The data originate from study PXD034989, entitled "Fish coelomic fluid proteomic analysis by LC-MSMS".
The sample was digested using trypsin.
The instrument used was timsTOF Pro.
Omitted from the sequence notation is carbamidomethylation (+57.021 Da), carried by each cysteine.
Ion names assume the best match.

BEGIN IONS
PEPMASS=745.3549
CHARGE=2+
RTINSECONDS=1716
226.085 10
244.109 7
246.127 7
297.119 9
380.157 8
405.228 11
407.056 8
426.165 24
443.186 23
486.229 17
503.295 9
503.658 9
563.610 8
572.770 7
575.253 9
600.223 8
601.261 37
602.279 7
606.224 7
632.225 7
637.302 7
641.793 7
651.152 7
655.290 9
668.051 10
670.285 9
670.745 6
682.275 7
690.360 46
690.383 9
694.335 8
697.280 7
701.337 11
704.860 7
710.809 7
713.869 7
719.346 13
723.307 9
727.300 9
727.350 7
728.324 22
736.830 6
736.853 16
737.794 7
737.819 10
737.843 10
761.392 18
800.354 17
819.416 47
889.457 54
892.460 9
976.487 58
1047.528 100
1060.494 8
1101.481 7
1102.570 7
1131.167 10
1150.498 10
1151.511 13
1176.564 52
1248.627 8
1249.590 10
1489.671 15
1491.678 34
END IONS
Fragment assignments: y3+ at 405.228 | y6+ at 690.360 | y7+ at 761.392 | y9+ at 889.457 | y10+ at 976.487 | y11+ at 1047.528 | y12+ at 1176.564 | b4+ at 443.186 | b6+ at 601.261 | b9+ at 800.354 | b2-NH3+ at 226.085 | b3-NH3+ at 297.119 | b4-NH3+ at 426.165 | p-NH3++ at 736.853
Candidate sequences:
* NQAEASAGAGEVVMR: very high
Mods: none
Formula: C59H100N20O23S
Error: -2.6 ppm
Explained intensity: 48%
Bonds covered: 7 of 14
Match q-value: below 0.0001
Source protein: Apolipoprotein B (apobb.1, A0A8C9X489)
Precursor neutral mass: 1488.695 Da